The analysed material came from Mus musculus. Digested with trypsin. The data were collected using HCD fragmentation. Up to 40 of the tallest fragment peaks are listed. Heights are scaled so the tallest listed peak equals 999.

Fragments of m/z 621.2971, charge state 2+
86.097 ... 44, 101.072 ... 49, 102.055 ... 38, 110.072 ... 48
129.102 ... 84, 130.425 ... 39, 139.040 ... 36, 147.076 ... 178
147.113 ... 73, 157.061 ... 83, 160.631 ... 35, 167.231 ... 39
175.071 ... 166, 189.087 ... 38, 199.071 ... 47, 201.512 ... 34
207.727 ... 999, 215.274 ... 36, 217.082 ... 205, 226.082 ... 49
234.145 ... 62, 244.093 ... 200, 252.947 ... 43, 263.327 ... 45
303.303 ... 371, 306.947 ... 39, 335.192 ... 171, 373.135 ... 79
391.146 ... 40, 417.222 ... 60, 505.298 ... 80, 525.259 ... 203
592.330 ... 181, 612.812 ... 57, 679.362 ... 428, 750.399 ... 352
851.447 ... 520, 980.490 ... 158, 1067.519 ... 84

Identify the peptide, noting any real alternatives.
1) SSSETASSGLTSK [99%]

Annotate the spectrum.
147.113 y1 | 234.145 y2 | 335.192 y3 | 505.298 y5 | 592.330 y6 | 679.362 y7 | 750.399 y8 | 851.447 y9 | 980.490 y10 | 1067.519 y11 | 175.071 b2 | 391.146 b4 | 129.102 y1-H2O | 417.222 y9-H2O++ | 525.259 y11-H2O++ | 157.061 b2-H2O | 244.093 b3-H2O | 373.135 b4-H2O | 147.076 a2 | 189.087 int TS | 199.071 int SE-H2O | 217.082 int SE | 86.097 Imm-L/I | 102.055 Imm-E